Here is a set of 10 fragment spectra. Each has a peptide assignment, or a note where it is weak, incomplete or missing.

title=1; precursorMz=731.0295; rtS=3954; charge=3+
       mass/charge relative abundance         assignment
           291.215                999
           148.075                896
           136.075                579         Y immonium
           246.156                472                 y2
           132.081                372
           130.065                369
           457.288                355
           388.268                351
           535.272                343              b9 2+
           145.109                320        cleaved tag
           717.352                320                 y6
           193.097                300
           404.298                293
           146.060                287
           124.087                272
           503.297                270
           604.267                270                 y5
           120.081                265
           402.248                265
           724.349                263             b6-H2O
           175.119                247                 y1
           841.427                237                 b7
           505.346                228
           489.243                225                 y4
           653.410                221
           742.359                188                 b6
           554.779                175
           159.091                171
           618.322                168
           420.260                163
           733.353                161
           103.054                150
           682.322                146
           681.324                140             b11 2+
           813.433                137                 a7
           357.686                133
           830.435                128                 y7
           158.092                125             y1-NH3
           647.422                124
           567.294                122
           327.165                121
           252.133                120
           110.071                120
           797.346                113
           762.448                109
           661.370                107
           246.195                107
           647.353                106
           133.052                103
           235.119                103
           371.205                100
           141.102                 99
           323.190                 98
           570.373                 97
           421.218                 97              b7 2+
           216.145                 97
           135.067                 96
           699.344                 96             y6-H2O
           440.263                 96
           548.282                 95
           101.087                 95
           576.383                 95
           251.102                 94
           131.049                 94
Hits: {"[+144.1021]-RAED[-18.0106]GSVIDYELIDQDAR": 0.40, "[+144.1021]-RAE[-18.0106]DGSVIDYELIDQDAR": 0.30, "[+144.1021]-RAEDGS[-18.0106]VIDYELIDQDAR": 0.15}
Positional isomers that this scan does not fully resolve.

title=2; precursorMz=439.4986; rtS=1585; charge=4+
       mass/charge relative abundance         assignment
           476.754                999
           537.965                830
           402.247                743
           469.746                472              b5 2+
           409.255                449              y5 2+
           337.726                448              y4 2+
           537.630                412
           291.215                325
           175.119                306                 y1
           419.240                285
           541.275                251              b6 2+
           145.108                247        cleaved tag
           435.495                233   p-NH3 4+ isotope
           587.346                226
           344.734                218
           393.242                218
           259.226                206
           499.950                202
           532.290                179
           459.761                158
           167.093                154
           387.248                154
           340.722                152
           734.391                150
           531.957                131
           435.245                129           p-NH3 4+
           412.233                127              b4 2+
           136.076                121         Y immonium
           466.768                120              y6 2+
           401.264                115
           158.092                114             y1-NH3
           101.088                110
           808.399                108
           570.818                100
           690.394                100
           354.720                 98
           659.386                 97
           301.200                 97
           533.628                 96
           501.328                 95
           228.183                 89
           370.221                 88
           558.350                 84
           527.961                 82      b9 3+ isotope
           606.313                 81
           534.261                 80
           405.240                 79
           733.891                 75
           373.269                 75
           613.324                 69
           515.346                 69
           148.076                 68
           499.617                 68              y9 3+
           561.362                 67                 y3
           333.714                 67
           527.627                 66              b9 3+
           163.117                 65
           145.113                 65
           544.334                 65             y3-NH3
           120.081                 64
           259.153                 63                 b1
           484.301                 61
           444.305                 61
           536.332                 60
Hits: {"[+144.1021]-NK[+144.1021]YEDE[+14.0157]INK[+144.1021]R": 0.40, "[+144.1021]-NK[+144.1021]YE[+14.0157]DEINK[+144.1021]R": 0.30, "[+144.1021]-NK[+144.1021]YED[+14.0157]EINK[+144.1021]R": 0.15}
Positional isomers that this scan does not fully resolve.

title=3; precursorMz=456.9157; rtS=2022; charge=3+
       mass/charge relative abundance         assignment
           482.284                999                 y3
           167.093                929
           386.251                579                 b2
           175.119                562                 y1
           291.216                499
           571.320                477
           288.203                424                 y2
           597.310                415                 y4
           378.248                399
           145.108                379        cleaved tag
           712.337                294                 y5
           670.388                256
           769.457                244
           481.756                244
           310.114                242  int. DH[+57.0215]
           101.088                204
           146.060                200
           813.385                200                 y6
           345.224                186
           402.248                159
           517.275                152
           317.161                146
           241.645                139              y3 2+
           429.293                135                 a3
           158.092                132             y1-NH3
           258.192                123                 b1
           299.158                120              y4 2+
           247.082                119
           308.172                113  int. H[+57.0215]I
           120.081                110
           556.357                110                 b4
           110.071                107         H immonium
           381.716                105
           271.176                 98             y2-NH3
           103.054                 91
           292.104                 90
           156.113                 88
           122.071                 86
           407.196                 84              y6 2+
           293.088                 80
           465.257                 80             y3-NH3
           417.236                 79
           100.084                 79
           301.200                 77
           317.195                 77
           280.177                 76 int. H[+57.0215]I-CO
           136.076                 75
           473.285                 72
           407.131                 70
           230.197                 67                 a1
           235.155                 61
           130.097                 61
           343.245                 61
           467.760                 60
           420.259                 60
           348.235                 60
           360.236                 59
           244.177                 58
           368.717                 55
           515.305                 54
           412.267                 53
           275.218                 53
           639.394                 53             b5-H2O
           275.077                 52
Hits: {"[+144.1021]-LQAVTDDH[+57.0215]IR": 0.75}

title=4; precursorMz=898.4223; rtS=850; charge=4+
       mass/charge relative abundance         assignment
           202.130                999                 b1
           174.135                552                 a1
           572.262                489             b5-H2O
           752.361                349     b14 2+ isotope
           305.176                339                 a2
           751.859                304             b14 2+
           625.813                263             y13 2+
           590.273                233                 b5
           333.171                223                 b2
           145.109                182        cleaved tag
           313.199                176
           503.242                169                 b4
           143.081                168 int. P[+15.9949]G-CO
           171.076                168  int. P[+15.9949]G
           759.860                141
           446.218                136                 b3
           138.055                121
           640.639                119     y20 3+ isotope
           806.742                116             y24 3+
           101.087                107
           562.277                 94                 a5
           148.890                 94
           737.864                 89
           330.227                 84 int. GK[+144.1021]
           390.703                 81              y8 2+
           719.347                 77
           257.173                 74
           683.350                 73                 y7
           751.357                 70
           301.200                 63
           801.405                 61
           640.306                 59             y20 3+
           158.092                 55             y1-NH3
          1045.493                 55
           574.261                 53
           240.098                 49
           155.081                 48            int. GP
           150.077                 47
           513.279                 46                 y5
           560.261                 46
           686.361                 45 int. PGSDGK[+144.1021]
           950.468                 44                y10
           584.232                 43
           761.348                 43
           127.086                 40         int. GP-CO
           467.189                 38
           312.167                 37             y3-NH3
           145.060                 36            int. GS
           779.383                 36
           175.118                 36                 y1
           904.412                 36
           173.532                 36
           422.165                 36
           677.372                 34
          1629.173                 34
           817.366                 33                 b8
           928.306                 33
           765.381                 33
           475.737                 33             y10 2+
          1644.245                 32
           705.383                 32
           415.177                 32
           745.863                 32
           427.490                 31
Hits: {"[+144.1021]-GMP[+15.9949]GSP[+15.9949]GGPGSDGK[+144.1021]P[+15.9949]GPP[+15.9949]GSQGESGRP[+15.9949]GPP[+15.9949]GPSGPR": 0.20, "[+144.1021]-GMP[+15.9949]GSP[+15.9949]GGP[+15.9949]GSDGK[+144.1021]P[+15.9949]GPPGSQGESGRP[+15.9949]GPP[+15.9949]GPSGPR": 0.15}
Positional isomers that this scan does not fully resolve.

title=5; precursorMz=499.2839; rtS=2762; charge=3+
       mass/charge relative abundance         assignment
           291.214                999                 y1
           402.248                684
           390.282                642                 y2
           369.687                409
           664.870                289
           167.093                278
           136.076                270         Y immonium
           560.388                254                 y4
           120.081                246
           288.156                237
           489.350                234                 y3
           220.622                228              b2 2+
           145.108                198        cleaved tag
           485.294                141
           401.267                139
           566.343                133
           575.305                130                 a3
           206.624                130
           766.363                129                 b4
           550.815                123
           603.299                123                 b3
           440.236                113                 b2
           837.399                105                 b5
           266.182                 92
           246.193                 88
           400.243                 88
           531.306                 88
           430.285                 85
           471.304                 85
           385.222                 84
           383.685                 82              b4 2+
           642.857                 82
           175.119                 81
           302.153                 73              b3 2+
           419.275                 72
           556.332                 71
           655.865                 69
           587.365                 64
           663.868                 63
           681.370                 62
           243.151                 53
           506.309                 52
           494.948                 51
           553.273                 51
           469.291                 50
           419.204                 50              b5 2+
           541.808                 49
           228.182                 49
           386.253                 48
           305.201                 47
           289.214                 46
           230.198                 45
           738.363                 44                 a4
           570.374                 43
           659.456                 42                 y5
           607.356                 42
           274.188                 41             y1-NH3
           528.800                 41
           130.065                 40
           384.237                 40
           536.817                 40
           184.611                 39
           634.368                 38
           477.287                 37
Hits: {"[+144.1021]-TH[+57.0215]YYAVAVVK[+144.1021]": 0.75}

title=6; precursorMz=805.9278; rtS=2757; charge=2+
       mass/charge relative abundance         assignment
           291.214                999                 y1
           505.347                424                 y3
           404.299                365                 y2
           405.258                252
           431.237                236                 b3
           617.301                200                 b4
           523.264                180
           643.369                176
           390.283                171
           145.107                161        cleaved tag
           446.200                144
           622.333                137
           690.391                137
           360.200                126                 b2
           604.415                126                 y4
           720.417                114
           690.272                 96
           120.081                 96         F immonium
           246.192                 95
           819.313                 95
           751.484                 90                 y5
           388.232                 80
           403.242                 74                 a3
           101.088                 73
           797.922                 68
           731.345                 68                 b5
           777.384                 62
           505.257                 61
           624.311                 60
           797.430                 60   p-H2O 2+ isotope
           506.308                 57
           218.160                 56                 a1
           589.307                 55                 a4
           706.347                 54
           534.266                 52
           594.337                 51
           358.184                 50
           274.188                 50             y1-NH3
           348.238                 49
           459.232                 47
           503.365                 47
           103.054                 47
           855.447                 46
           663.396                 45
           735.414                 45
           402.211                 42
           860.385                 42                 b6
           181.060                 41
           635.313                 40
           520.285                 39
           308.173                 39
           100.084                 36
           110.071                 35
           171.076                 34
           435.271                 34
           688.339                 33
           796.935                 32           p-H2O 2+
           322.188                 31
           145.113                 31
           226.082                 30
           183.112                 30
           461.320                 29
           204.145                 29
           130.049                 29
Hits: {"[+144.1021]-TNAE[+57.0215]NEFVTIK[+144.1021]": 0.90}
Elemental formula: C65[13C]6H115N17[15N]2O23
Bond coverage: 9 of 10

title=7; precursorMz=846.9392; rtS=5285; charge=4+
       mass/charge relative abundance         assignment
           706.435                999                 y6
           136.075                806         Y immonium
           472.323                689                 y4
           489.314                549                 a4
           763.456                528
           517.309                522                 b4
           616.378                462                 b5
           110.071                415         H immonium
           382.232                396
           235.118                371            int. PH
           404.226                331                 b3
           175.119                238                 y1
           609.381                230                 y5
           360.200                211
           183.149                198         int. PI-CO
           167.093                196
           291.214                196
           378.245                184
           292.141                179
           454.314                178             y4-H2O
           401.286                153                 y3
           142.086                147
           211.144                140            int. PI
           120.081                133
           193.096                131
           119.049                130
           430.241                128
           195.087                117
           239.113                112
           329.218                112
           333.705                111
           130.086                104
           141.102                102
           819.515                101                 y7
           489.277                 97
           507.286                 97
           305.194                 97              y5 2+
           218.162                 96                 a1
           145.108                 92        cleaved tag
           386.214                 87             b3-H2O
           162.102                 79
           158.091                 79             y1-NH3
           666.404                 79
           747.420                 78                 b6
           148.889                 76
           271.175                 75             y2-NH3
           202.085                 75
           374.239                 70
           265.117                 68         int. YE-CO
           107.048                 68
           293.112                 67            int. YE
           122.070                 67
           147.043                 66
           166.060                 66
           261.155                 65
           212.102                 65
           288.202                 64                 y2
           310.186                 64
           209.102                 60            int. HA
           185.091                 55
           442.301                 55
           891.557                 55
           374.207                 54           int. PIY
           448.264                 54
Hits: {"[+144.1021]-TTGIVMDSGDGVTH[+57.0215]TVPIYEGYALPHAILR": 0.15, "[+144.1021]-TTGIVMDSGDGVTHTVPIYEGYALPH[+57.0215]AILR": 0.15}
Positional isomers that this scan does not fully resolve.

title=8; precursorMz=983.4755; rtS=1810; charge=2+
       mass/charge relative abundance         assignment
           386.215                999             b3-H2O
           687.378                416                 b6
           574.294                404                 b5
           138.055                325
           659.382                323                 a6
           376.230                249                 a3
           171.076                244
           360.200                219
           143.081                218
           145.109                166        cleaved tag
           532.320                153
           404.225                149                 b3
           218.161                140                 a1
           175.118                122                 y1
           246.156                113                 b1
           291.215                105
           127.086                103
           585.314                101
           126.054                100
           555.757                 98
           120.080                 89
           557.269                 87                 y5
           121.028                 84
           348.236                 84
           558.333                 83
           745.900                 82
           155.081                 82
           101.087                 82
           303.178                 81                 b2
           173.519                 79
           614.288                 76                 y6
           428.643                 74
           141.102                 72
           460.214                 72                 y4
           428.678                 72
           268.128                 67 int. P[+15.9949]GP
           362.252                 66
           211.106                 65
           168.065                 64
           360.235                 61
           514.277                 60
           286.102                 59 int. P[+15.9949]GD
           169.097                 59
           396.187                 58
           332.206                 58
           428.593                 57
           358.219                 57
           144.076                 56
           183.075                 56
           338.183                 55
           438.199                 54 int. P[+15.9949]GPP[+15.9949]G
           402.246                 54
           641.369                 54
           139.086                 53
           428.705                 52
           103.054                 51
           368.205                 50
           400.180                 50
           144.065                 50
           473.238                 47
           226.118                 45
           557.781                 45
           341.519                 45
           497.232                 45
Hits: {"[+144.1021]-TGTP[+15.9949]GLP[+15.9949]GPP[+15.9949]GPMGPP[+15.9949]GDR": 0.50, "[+144.1021]-TGTP[+15.9949]GLP[+15.9949]GPPGPM[+15.9949]GPP[+15.9949]GDR": 0.05, "[+144.1021]-TGTP[+15.9949]GLPGPP[+15.9949]GPM[+15.9949]GPP[+15.9949]GDR": 0.05}
Positional isomers that this scan does not fully resolve.

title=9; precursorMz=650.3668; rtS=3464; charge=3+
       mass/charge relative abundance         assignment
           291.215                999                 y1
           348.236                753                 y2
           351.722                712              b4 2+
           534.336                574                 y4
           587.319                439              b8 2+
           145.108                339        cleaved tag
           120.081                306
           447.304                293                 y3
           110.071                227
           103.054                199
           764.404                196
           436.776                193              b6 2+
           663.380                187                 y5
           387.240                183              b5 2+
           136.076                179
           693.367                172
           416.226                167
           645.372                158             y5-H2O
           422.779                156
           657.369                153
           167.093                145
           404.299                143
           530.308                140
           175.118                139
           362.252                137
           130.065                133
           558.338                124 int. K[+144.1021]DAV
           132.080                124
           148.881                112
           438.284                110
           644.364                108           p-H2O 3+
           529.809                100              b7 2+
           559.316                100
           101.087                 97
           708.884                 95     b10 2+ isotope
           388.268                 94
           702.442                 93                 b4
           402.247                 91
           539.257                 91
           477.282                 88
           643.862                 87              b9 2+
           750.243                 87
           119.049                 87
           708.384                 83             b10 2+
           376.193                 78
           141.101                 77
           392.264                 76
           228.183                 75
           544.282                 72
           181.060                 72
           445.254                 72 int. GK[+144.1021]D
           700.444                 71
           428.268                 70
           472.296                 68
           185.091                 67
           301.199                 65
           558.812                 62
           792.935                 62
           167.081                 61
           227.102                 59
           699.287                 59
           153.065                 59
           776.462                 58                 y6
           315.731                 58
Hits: {"[+144.1021]-LGK[+144.1021]DAVE[+57.0215]DLESVGK[+144.1021]": 0.70}

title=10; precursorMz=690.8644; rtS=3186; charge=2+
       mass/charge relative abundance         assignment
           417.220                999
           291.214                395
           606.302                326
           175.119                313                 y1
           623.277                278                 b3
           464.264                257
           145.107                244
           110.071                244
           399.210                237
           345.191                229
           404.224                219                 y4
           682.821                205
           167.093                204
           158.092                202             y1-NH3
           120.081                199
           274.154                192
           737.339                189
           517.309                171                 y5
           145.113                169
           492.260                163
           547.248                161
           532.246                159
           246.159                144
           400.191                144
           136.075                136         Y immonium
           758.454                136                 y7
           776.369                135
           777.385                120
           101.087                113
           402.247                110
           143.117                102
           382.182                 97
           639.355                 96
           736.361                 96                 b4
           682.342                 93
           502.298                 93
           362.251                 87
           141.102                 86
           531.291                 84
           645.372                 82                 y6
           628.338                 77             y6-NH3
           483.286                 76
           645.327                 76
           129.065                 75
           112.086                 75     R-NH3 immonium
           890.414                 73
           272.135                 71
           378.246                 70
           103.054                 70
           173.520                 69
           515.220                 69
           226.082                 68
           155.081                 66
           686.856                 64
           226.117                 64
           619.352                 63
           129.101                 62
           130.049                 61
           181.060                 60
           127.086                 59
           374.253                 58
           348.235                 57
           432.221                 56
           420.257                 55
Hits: {"[+144.1021]-YE[+57.0215]ELQITAGR": 0.45, "[+144.1021]-YEE[+57.0215]LQITAGR": 0.30}
Positional isomers that this scan does not fully resolve.

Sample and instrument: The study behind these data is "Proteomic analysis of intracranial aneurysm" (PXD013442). Origin (species): Homo sapiens. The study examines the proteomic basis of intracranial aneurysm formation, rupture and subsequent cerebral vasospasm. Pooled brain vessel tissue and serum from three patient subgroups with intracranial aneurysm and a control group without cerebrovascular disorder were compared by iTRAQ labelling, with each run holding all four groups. Pooled tissue disrupted in liquid nitrogen, lysed in 0.5% SDS/100 mM TEAB, BCA assay; serum pooled and depleted with MARS-14 column; iTRAQ labelling; LC-MS/MS on LTQ Orbitrap. Recorded for this sample: material: brain vessel tissue; groups in itraq mix: control and three intracranial aneurysm subgroups (pooled). Enzyme used for proteolysis: trypsin. Tandem mass spectra were obtained on LTQ Orbitrap by means of HCD fragmentation.